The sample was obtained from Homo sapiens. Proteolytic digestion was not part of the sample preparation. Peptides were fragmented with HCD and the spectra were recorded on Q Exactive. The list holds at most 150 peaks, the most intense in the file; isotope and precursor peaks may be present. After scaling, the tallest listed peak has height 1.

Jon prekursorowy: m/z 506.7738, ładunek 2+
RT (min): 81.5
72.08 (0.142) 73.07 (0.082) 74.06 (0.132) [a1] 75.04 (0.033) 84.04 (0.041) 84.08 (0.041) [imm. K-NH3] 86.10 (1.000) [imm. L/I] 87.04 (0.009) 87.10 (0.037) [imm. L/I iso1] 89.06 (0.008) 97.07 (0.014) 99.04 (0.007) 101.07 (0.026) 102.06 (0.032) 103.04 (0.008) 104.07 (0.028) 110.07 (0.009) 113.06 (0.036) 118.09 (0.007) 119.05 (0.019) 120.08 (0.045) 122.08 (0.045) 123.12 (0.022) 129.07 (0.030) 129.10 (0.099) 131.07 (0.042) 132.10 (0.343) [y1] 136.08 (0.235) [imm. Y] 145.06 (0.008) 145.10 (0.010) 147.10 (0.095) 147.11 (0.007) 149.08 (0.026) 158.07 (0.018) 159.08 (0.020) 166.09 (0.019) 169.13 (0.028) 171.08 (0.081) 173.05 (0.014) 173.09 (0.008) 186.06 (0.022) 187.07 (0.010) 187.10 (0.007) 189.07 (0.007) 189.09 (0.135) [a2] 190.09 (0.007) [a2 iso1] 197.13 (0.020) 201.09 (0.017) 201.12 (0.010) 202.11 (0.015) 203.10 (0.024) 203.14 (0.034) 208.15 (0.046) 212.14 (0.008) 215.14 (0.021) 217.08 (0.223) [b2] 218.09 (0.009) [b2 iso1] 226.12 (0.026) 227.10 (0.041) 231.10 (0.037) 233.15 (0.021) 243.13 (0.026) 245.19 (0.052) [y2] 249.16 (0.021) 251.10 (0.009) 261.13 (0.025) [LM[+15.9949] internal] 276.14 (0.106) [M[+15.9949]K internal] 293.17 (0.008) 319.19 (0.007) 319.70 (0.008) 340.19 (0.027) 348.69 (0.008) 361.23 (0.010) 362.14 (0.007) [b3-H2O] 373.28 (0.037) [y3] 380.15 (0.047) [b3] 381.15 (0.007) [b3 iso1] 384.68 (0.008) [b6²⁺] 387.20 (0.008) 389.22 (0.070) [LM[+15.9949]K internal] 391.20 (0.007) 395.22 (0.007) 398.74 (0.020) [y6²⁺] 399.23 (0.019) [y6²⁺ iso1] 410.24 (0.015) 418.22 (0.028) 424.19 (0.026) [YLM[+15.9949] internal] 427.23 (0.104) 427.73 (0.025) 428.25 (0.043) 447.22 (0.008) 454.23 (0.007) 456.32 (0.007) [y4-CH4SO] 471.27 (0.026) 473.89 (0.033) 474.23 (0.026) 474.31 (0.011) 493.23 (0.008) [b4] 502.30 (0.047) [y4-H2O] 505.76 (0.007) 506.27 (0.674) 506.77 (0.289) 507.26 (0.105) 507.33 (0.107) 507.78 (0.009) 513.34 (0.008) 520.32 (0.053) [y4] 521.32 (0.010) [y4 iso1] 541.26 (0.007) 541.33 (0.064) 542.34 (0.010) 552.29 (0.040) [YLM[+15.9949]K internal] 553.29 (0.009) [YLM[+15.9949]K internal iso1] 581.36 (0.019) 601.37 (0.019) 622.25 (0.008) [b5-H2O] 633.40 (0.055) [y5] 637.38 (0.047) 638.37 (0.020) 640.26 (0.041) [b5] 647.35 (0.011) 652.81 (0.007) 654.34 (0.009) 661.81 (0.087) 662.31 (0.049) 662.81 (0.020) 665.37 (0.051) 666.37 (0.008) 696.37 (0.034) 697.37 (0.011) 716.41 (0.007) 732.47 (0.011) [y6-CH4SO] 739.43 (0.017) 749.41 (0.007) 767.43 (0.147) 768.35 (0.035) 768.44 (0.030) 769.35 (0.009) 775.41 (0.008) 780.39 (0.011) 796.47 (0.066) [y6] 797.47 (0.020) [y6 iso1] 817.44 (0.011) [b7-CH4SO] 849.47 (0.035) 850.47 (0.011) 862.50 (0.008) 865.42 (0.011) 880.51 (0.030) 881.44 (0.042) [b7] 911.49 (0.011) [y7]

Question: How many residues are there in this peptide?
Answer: 8 residues in total.

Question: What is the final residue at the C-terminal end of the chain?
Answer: Residue: leucine or isoleucine (L/I).

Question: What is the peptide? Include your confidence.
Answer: TDYLM[+15.9949]KIL
Estimated probability: 99%
Close rivals: nothing close

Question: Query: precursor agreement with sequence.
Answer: Error in ppm: +2.0 (calculated m/z 506.7728).